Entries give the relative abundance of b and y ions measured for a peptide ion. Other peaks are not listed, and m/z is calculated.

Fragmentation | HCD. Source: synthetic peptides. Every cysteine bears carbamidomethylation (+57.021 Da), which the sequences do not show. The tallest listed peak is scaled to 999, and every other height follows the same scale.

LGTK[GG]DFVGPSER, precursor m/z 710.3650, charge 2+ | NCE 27
171.113: 20 b2+ / 175.119: 80 y1+ /
272.160: 20 b3+ / 304.162: 30 y2+ /
391.194: 20 y3+ / 488.246: 180 y4+ /
514.298: 60 b4+ / 545.268: 999 y5+ /
574.788: 190 y9++ / 625.312: 320 y10++ /
629.325: 100 b5+ / 644.336: 430 y6+ /
653.823: 240 y11++ / 776.394: 110 b6+ /
791.405: 350 y7+ / 875.462: 320 b7+ /
906.432: 559 y8+ / 932.484: 70 b8+ /
1148.569: 90 y9+ / 1245.611: 30 b11+ /
1249.617: 20 y10+

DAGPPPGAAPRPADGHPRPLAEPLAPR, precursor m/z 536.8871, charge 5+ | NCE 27
175.119: 20 y1+ / 187.071: 480 b2+ /
244.093: 160 b3+ / 272.172: 60 y2+ /
277.176: 340 y5++ / 341.146: 50 b4+ /
343.209: 130 y3+ / 456.293: 90 y4+ /
470.937: 100 y13+++ / 542.780: 30 b12++ /
553.346: 250 y5+ / 565.309: 20 y16+++ /
608.862: 200 y11++ / 649.694: 30 y18+++ /
673.373: 20 y19+++ / 697.052: 30 y20+++ /
705.902: 110 y13++ / 716.059: 90 y21+++ /
748.410: 739 y22+++ / 780.761: 999 y23+++

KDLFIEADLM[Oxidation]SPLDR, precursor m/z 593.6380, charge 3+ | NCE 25
175.119: 60 y1+ / 244.129: 10 b2+ /
250.645: 190 y4++ / 290.146: 40 y2+ /
294.161: 130 y5++ / 357.213: 50 b3+ /
367.679: 150 y6++ / 373.708: 30 b6++ /
403.230: 40 y3+ / 409.226: 30 b7++ /
424.221: 180 y7++ / 466.740: 110 b8++ /
481.734: 30 y8++ / 500.283: 589 y4+ /
504.282: 130 b4+ / 517.253: 50 y9++ /
523.282: 80 b9++ / 581.774: 50 y10++ /
587.315: 999 y5+ / 596.800: 110 b10++ /
617.366: 320 b5+ / 638.316: 30 y11++ /
640.316: 40 b11++ / 734.350: 589 y6+ /
746.408: 220 b6+ / 817.445: 100 b7+ /
847.434: 80 y7+ / 932.472: 699 b8+ /
962.461: 70 y8+ / 1033.498: 60 y9+ /
1045.556: 330 b9+ / 1192.592: 50 b10+ /
1279.624: 30 b11+

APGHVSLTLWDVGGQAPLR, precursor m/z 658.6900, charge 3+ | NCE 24
169.097: 20 b2+ / 175.119: 40 y1+ /
288.203: 20 y2+ / 363.178: 20 b4+ /
385.256: 120 y3+ / 399.235: 60 y8++ /
438.751: 30 b9++ / 456.293: 120 y4+ /
462.246: 30 b5+ / 531.790: 90 b10++ /
549.278: 20 b6+ / 549.788: 70 y10++ /
584.352: 60 y5+ / 589.304: 509 b11++ /
638.838: 100 b12++ / 641.373: 260 y6+ /
662.362: 40 b7+ / 667.349: 40 b13++ /
698.394: 999 y7+ / 759.889: 10 b15++ /
763.410: 90 b8+ / 795.407: 30 b16++ /
797.463: 240 y8+ / 876.494: 290 b9+ /
912.490: 260 y9+ / 1062.573: 50 b10+ /
1098.569: 60 y10+ / 1177.600: 190 b11+ /
1276.668: 20 b12+

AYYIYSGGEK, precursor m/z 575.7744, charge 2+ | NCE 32
147.113: 80 y1+ / 235.108: 470 b2+ /
276.155: 30 y2+ / 333.177: 70 y3+ /
390.198: 180 y4+ / 398.171: 200 b3+ /
477.230: 380 y5+ / 640.294: 999 y6+ /
753.378: 619 y7+ / 916.441: 799 y8+ /
1079.504: 20 y9+